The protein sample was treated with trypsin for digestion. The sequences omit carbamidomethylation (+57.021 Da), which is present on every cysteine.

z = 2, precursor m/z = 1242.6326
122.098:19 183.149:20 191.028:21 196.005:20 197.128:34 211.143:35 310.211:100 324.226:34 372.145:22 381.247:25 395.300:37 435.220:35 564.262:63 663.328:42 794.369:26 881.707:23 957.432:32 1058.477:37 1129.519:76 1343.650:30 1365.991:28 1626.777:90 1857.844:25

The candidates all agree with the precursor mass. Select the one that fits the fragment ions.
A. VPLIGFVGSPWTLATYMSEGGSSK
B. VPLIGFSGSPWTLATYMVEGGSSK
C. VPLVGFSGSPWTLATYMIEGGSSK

Answer: B

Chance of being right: 0.99
Matched peaks:
435.220,y(5)
564.262,y(6)
663.328,y(7)
794.369,y(8)
957.432,y(9)
1058.477,y(10)
1129.519,y(11)
1343.650,y(13)
1626.777,y(15)
197.128,b(2)
310.211,b(3)
183.149,internal PL-CO
211.143,internal PL
324.226,internal PLI
381.247,internal PLIG